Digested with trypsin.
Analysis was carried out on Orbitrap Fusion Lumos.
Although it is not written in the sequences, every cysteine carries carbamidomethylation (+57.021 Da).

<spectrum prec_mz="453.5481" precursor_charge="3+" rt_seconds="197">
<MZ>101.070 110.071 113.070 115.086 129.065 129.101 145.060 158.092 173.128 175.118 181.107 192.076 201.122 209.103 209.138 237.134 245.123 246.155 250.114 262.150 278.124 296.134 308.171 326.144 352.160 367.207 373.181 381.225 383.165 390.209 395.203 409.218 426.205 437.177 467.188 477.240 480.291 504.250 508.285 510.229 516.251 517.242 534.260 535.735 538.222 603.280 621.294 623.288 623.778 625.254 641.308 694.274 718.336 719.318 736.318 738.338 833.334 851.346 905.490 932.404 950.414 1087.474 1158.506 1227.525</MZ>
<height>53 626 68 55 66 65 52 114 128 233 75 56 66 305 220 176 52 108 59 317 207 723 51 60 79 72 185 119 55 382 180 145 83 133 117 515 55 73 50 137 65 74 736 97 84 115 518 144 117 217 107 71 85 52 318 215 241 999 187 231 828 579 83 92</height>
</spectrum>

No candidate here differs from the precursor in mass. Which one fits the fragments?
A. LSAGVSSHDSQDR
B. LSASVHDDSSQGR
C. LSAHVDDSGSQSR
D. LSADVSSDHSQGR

Option C. b and y ions that find a matching peak: 5 for A, 6 for B, 15 for C and 5 for D.

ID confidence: 99%
Peak annotations:
101.070	Imm-Q
110.071	Imm-H
145.060	int. SG
158.092	y1-NH3
173.128	a2
175.118	y1
181.107	int. AH-CO
201.122	b2
209.103	int. AH
209.138	int. HV-CO
237.134	int. HV
245.123	y2-NH3
262.150	y2
278.124	int. SAH-H2O
296.134	int. SAH
308.171	int. AHV
352.160	int. HVD
373.181	y3-NH3
381.225	a4
390.209	y3
395.203	int. SAHV
409.218	b4
467.188	int. HVDD
477.240	y4
480.291	a5
508.285	b5
516.251	y5-H2O
534.260	y5
603.280	y6-H2O
621.294	y6
736.318	y7
738.338	b7
833.334	y8-H2O
851.346	y8
932.404	y9-H2O
950.414	y9
1087.474	y10
1158.506	y11
1227.525	y12-H2O